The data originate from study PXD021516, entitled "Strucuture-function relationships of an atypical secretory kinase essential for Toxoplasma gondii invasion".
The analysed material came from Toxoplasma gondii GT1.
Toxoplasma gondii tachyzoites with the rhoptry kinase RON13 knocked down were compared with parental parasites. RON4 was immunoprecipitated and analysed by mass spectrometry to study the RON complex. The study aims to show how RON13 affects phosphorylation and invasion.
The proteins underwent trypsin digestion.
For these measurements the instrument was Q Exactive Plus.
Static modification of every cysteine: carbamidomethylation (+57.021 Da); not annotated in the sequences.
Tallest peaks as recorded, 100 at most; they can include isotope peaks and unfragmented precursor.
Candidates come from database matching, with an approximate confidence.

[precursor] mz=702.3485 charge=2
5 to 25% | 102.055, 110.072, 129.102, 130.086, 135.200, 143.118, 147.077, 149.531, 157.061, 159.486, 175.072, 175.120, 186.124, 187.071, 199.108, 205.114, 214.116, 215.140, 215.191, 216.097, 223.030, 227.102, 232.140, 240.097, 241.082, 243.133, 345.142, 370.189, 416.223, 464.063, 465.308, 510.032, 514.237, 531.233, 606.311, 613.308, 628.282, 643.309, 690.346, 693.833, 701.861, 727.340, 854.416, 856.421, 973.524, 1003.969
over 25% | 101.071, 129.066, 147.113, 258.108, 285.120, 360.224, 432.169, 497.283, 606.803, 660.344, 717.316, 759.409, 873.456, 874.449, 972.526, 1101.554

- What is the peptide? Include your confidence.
  SSQEVNVYHNVK
Probability correct: 0.99

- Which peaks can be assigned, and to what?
  101.071 = imm Q | 873.456 = y7 | 660.344 = y5 | 432.169 = b4 | 972.526 = y8 | 258.108 = QE internal | 606.803 = y10-NH3^2+ | 360.224 = y3 | 759.409 = y6 | 497.283 = y4 | 1101.554 = y9 | 147.113 = y1 | 285.120 = b3-H2O | 129.102 = y1-H2O | 606.311 = y10-H2O^2+ | 240.097 = QE-H2O internal | 130.086 = y1-NH3 | 175.072 = b2 | 147.077 = a2 | 727.340 = b7-NH3 | 216.097 = SQ internal | 693.833 = precursor-NH3^2+ | 973.524 = y8 M+1 | 514.237 = b9-NH3^2+ | 856.421 = y7-NH3 | 345.142 = SQE internal | 157.061 = b2-H2O | 214.116 = VN internal | 643.309 = y5-NH3 | 102.055 = imm E | 531.233 = b5 | 110.072 = imm H | 186.124 = VN-CO internal

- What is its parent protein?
  Sarcalumenin/eps15 family protein (TGGT1_231210, S7V2M1), residues 14 to 25.

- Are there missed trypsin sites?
  Zero.

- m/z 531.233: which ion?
  Peak at m/z 531.233, assigned b5: the first 5 residues (SSQEV), charge 1+.

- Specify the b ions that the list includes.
  b2, b4 and b5.